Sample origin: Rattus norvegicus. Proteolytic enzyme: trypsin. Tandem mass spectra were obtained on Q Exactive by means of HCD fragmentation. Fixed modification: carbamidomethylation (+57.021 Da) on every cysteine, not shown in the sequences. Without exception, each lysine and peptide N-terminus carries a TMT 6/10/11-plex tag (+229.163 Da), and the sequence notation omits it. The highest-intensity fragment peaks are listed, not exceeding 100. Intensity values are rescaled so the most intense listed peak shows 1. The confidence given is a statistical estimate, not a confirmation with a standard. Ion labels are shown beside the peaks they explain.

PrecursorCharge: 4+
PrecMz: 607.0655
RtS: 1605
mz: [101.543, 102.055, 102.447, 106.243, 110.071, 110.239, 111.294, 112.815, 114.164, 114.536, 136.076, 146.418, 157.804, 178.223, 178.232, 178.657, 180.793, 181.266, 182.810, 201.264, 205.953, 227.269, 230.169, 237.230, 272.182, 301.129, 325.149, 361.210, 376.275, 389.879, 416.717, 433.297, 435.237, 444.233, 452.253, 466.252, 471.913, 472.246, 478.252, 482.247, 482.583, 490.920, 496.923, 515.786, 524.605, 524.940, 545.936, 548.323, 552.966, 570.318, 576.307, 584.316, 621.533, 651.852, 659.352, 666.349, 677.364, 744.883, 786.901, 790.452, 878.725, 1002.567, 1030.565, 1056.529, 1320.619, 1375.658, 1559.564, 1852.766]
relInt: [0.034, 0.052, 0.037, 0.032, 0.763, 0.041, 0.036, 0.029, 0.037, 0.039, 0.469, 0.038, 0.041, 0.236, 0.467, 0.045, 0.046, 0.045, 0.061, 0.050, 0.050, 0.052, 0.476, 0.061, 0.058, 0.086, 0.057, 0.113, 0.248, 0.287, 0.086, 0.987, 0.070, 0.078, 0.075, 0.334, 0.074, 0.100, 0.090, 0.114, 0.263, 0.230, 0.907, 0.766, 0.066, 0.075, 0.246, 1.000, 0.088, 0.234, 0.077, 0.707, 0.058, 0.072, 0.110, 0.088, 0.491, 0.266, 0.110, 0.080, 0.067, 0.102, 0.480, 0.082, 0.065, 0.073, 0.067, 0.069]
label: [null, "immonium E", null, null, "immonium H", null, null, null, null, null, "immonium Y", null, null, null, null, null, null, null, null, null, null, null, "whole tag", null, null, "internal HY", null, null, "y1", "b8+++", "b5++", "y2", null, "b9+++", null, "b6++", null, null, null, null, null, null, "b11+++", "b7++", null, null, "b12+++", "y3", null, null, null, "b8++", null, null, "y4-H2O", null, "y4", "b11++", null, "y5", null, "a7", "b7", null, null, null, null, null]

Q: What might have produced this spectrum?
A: {"RGQTCVVHYTGM[Oxidation]LEDGK": "near certain, 99%"}

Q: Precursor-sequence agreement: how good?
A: Compared with the calculated m/z (607.0647), the error amounts to +1.4 ppm.

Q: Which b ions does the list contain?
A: b5, b6, b7, b8, b9, b11 and b12.

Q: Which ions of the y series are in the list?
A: y1, y2, y3, y4 and y5.